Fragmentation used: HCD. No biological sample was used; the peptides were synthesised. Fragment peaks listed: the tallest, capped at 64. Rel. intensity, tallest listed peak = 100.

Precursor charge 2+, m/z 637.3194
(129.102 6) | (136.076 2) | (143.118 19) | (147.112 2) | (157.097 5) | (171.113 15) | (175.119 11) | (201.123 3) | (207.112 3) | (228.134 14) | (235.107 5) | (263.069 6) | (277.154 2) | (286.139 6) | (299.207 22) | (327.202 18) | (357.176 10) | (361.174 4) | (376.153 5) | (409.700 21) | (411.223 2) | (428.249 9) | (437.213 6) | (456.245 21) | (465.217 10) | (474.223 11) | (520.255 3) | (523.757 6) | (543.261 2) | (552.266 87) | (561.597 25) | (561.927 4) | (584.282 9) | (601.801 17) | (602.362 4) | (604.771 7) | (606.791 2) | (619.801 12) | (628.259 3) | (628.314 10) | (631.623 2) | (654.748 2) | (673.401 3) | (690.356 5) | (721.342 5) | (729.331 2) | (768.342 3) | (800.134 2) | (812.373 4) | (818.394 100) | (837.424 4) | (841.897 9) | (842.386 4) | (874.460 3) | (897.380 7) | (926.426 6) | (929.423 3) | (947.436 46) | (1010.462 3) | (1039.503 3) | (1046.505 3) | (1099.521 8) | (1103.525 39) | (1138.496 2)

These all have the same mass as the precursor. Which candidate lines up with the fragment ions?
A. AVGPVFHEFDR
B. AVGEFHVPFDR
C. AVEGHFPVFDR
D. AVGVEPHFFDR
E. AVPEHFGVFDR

Chosen: D (AVGVEPHFFDR). b and y ions matched to peaks: 11 for A, 12 for B, 9 for C, 21 for D and 8 for E.

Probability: 0.99
Peak labels:
* 175.119 = y1
* 437.213 = y3
* 584.282 = y4
* 721.342 = y5
* 361.174 = y5^2
* 818.394 = y6
* 409.700 = y6^2
* 947.436 = y7
* 474.223 = y7^2
* 1046.505 = y8
* 523.757 = y8^2
* 1103.525 = y9
* 552.266 = y9^2
* 601.801 = y10^2
* 171.113 = b2
* 228.134 = b3
* 327.202 = b4
* 456.245 = b5
* 690.356 = b7
* 837.424 = b8
* 1099.521 = b10
* 929.423 = y7-H2O
* 465.217 = y7-H2O^2
* 543.261 = y9-H2O^2
* 143.118 = a2
* 299.207 = a4
* 428.249 = a5
* 628.314 = prec-H2O^2
* 129.102 = internal-VG-CO
* 157.097 = internal-VG
* 286.139 = internal-GVE